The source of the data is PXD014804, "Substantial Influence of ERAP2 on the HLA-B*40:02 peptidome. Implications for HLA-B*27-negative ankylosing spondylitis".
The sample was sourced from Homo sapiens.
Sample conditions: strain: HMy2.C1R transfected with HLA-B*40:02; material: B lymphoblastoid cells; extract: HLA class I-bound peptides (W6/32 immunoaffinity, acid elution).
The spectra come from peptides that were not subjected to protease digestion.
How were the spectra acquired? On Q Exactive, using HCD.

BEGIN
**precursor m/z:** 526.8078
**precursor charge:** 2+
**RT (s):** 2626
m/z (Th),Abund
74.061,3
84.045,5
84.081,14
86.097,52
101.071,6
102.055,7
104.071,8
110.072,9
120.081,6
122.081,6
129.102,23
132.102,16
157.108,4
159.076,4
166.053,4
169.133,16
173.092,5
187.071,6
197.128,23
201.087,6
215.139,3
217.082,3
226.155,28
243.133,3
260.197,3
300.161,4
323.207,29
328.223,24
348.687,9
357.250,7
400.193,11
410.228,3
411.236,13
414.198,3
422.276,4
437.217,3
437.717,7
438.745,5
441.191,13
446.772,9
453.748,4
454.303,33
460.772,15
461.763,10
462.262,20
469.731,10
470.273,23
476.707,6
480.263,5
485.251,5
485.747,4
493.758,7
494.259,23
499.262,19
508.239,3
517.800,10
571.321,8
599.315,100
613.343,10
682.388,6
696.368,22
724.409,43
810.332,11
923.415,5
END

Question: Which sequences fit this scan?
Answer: REIAEPPKI
Match probability: 99%

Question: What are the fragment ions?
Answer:
m/z 132.102: y1
m/z 260.197: y2
m/z 357.250: y3
m/z 454.303: y4
m/z 470.273: b4
m/z 599.315: b5
m/z 300.161: b5^2+
m/z 696.368: b6
m/z 348.687: b6^2+
m/z 571.321: a5
m/z 517.800: p-H2O^2+
m/z 323.207: internal-PPK
m/z 84.045: imm E-H2O
m/z 84.081: imm K-NH3
m/z 86.097: imm L/I
m/z 102.055: imm E

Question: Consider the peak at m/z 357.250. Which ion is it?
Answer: The annotation at m/z 357.250 is y3, which stands for the last 3 residues (PKI), charge 1+.

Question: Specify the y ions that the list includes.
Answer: y1, y2, y3 and y4.

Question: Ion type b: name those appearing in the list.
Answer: b4, b5 and b6.